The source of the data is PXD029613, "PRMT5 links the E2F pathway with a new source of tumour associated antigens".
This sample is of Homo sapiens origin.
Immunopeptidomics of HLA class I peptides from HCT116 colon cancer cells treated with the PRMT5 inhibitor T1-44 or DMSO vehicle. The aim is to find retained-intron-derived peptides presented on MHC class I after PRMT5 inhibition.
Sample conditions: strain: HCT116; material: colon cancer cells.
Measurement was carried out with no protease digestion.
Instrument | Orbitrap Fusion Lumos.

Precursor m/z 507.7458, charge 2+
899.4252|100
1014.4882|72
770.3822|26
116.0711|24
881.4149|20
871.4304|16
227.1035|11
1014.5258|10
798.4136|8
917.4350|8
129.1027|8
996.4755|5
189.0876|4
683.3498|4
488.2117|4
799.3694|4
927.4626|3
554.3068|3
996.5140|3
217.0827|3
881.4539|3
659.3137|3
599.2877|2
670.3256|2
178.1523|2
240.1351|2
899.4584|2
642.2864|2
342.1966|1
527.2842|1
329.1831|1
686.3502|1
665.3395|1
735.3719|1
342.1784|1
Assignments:
899.43: b8
1014.49: prec
770.38: b7
116.07: y1
881.41: b8-H2O
871.43: a8
227.10: y2-H2O
798.41: y7
189.09: a2
488.21: b4
927.46: y8
217.08: b2
642.29: b6
342.20: y6 2+
527.28: y5
Peptide call: SEDRPGKEP, high
PTMs: none
Formula: C41H67N13O17
Calculated mass: 1013.4778 Da
Matched intensity: 82%
Bonds covered: 7 of 8
Protein: ETS translocation variant 3 (ETV3, P41162)
Protein positions: 451-459
Organism: Homo sapiens
Neutral mass: 1013.477 Da